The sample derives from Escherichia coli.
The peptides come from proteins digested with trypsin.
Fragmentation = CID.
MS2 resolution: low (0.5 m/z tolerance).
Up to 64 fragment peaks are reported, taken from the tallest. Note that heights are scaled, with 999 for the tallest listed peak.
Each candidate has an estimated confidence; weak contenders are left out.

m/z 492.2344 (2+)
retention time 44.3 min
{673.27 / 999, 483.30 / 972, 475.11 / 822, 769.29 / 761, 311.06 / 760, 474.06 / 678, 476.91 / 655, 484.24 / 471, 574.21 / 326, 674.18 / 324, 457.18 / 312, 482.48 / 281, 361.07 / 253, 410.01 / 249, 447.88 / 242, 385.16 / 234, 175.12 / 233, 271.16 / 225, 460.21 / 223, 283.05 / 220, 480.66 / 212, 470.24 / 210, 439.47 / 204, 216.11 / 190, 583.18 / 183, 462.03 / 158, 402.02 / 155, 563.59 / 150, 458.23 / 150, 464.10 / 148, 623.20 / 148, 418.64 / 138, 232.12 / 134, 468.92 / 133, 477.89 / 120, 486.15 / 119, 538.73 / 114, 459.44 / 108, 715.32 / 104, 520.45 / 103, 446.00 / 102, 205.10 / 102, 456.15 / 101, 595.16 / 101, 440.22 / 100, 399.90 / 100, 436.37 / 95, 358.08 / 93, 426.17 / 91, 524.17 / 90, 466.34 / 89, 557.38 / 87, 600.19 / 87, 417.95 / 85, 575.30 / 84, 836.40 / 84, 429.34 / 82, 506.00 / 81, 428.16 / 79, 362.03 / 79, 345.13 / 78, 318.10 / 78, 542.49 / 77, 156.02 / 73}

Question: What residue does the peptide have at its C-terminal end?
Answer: That is arginine (R).

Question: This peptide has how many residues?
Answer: 8 residues.

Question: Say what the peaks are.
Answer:
m/z 175.12: y1
m/z 232.12: y2
m/z 361.07: y3
m/z 460.21: y4
m/z 574.21: y5
m/z 673.27: y6
m/z 836.40: y7
m/z 418.64: y7²⁺
m/z 311.06: b2
m/z 410.01: b3
m/z 524.17: b4
m/z 623.20: b5
m/z 283.05: a2
m/z 483.30: p-H2O²⁺
m/z 362.03: y3 isotope
m/z 575.30: y5 isotope
m/z 674.18: y6 isotope

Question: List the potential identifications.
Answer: FM(+31.99)VNVEGR (fairly confident, 90%)

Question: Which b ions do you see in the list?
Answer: b2, b3, b4 and b5.

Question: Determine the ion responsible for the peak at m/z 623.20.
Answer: What appears at m/z 623.20 is b5, namely the first 5 residues (FMVNV), charge 1+.

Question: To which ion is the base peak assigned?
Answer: It is y6 at m/z 673.27: the last 6 residues (VNVEGR), charge 1+.

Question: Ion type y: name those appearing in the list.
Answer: y1, y2, y3, y4, y5, y6 and y7.